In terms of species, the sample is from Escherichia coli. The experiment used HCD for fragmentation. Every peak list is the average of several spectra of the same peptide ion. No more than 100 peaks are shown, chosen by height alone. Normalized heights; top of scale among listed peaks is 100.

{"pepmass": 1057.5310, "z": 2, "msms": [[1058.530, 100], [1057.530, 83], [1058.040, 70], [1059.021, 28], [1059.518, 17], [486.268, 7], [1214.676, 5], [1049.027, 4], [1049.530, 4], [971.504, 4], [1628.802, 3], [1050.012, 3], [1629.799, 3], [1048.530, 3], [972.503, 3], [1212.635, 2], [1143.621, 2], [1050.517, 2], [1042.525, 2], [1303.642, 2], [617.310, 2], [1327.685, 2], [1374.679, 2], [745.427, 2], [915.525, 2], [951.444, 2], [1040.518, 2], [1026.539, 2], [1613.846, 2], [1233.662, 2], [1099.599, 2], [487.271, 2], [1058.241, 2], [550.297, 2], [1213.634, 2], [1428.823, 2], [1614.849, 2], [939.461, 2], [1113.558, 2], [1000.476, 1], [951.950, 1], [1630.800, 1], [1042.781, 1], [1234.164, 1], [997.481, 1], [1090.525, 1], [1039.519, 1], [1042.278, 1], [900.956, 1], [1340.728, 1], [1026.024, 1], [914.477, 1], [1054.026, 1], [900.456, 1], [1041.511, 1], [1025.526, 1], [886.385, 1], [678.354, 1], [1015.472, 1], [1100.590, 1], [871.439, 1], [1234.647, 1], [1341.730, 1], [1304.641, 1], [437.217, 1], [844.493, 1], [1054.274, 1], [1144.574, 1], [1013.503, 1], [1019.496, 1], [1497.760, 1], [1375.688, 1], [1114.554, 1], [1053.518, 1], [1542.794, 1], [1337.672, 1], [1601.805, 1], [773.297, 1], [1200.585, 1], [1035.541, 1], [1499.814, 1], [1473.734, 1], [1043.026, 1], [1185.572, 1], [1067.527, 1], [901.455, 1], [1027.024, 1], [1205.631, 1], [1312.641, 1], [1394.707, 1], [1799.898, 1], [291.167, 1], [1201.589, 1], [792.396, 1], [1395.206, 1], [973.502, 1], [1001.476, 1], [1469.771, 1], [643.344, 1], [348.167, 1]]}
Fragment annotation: 486.268 (y5), 617.310 (y6 +M), 914.477 (y9 +PSI), 971.504 (y10 +G), 1099.599 (y11 +K), 550.297 (y11²⁺), 1340.728 (y14 +GAL), 1469.771 (y15 +E), 1799.898 (y19), 900.456 (y19²⁺), 1015.472 (b12), 1200.585 (b14 +KG), 1497.760 (b17 +PSI), 1628.802 (b18 +M), 1048.530 (precursor-H2O²⁺), 1049.027 (precursor-NH3²⁺), 1057.530 (precursor²⁺), 487.271 (y5+i), 900.956 (y19²⁺+i), 901.455 (y19²⁺+2i), 972.503 (y10+i), 973.502 (y10+2i), 1049.530 (precursor-NH3²⁺+i), 1058.040 (precursor²⁺+i), 1058.530 (precursor²⁺+2i), 1059.021 (precursor²⁺+3i), 1100.590 (y11+i), 1201.589 (b14+i), 1341.730 (y14+i), 1629.799 (b18+i), 1630.800 (b18+2i)
Proposed peptides:
  GTGVSGGEEGALKGPSIMPGGQK, 99%
Mods: none
Bonds covered: 8 of 22
Protein match: 6-phosphogluconate dehydrogenase, decarboxylating (gnd, P00350)
Position in protein: 124-146
Organism: Escherichia coli